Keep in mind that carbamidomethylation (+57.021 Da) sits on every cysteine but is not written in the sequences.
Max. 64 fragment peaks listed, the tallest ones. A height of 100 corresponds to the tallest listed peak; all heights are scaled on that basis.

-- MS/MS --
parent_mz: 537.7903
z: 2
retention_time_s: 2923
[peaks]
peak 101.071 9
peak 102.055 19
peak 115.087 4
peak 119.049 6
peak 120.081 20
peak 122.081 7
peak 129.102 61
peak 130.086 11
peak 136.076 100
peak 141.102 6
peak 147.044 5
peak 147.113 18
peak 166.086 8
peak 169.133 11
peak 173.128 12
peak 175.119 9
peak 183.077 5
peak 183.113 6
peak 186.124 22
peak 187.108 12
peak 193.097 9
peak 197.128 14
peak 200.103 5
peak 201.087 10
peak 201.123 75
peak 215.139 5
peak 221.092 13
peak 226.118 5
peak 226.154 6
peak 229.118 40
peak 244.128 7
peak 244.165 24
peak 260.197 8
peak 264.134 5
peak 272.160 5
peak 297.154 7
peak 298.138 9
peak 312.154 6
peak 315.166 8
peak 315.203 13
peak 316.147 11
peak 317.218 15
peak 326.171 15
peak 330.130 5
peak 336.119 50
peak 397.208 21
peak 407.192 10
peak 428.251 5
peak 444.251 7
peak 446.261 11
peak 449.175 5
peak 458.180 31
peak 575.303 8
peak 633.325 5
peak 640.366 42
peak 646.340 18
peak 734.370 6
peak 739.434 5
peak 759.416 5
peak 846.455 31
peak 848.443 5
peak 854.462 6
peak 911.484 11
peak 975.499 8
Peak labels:
260.197  y2
317.218  y3
446.261  y4
575.303  y5
646.340  y6
846.455  y8
975.499  y9
229.118  b2
316.147  b3
428.251  y4-H2O
298.138  b3-H2O
201.123  a2
272.160  internal-SLA
297.154  internal-EGK-H2O
315.166  internal-EGK
330.130  internal-AEE
102.055  E immonium
Proposed sequence: VESLAEEGKI
ID confidence: 0.90
Other contenders: none
PTMs: none
Chemical formula: C46H79N11O18
Monoisotopic mass: 1073.5605 Da
Mass error: +5.2 ppm
Matched intensity: 30%
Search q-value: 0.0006
Source protein: Uncharacterized protein (D9Q98_006260, A0A9D4TXT5)
Position in protein: 95-104
Order taken from the database: K9-I10
Probable second peptide in the scan: YGDVPVEAPK (2+, m/z 537.78): y1 147.113, b2 221.092, y2 244.165, y3 315.203, b3 336.119, y6 640.366, y7 739.434, y8 854.462, y9 911.484

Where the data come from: Organism of origin: Chlorella vulgaris. Conditions of this sample: material: whole cells; treatment: spark discharge; extract: pellet; time: directly processed. For digestion, trypsin was used. Acquired on Q Exactive with HCD.